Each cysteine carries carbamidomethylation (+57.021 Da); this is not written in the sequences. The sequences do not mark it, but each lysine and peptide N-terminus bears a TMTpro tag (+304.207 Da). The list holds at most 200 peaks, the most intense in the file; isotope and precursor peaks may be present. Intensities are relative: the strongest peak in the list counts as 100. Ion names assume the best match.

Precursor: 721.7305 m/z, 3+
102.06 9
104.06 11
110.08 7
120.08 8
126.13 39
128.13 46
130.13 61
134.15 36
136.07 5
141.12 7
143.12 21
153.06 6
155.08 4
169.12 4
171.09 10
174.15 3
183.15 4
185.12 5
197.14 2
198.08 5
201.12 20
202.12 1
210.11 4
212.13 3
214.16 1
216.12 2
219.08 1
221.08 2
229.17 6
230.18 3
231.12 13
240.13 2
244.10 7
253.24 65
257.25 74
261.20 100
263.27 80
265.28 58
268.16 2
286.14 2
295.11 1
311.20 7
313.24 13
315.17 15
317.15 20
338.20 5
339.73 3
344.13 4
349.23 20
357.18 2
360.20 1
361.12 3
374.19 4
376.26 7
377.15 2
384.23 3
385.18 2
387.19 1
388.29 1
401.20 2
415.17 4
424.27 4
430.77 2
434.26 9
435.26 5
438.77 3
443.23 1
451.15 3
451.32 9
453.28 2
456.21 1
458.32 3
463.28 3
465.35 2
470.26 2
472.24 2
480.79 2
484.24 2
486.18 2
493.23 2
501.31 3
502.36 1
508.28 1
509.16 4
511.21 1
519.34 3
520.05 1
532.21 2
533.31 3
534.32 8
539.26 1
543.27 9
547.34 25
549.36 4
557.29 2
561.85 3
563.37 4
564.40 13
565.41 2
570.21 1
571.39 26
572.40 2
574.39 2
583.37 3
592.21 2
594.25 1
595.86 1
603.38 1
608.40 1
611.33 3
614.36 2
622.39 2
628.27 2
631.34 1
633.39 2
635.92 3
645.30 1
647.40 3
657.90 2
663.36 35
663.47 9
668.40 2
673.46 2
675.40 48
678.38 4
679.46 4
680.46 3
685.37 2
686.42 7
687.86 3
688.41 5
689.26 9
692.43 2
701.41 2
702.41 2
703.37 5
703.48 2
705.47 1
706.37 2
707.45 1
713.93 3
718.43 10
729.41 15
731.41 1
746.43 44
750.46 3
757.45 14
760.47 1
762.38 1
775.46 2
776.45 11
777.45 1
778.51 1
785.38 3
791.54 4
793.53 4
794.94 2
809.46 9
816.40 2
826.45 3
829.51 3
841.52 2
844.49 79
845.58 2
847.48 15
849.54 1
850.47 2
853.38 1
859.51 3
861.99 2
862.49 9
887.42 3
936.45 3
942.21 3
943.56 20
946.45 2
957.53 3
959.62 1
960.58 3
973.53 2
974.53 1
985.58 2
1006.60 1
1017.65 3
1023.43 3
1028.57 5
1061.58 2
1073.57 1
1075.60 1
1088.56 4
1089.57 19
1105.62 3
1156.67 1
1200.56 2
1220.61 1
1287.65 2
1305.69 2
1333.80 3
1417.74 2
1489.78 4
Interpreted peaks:
126.13: reporter
128.13: reporter
130.13: reporter
134.15: reporter
357.18: internal-ADIG
387.19: internal-SADI
434.26: b1
458.32: y4
463.28: y9-H2O++
519.34: a2
547.34: b2
571.39: y5
572.40: y5 isotope
647.40: a3
668.40: y6-H2O
675.40: b3
686.42: y6
729.41: b4-NH3
746.43: b4
757.45: y7
841.52: b5-H2O
844.49: y8
859.51: b5
943.56: y9
957.53: b6-NH3
1061.58: a7
1089.57: b7
1220.61: b8
1417.74: y13
Candidate sequences:
1. ELQALDDMVSADIGILR	99%
PTMs: only the fixed ones; Calculated mass: 2162.1578 Da; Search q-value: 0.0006; Source protein: RAB6-interacting golgin (Gorab, G3HPM4); Location: 190-206; Taxon: Cricetulus griseus

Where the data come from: The origin of the sample is Cricetulus griseus. Sample conditions: run type: fraction series; strain: CHO-K1 GS; material: cells; extract: tryptic peptides, high pH reversed-phase fraction; fraction: fraction 2. For digestion, trypsin was used. The experiment used timsTOF Pro as its mass spectrometer.